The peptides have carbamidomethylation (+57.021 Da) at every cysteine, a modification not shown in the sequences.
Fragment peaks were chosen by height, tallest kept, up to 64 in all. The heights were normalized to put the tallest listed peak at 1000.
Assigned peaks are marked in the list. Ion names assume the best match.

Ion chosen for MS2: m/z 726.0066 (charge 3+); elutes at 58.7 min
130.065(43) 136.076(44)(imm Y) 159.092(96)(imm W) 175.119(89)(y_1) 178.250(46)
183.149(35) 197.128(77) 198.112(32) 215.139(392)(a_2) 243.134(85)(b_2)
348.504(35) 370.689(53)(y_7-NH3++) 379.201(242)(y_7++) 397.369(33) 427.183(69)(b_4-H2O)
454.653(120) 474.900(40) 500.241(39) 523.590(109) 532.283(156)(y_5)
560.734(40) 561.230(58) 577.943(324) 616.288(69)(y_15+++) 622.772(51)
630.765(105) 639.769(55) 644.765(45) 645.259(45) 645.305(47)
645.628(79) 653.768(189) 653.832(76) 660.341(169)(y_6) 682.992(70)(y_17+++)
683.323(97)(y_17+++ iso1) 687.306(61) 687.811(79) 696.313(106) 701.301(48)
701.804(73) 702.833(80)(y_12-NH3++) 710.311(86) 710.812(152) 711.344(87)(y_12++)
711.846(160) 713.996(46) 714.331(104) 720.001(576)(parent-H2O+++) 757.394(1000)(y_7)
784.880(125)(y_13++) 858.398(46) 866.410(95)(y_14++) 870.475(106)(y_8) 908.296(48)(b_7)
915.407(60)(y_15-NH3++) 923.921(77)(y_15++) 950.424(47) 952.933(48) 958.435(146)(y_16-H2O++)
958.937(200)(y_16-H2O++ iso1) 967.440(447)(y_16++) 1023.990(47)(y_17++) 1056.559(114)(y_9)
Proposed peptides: {"ELSDYFDLVWLPQSAQAR + a calcium ion in place of two protons (+37.947 Da) (site open)": "highly likely, 90%"}
Precursor neutral mass: 2174.998 Da

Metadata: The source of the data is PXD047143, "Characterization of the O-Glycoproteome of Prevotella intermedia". Sample source (organism): Prevotella intermedia ATCC 25611 = DSM 20706. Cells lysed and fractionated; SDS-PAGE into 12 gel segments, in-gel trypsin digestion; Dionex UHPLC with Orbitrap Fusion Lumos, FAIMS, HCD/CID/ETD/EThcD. The sample: strain: ATCC 25611. The proteins were cleaved with trypsin. Spectra were acquired on Orbitrap Fusion Lumos.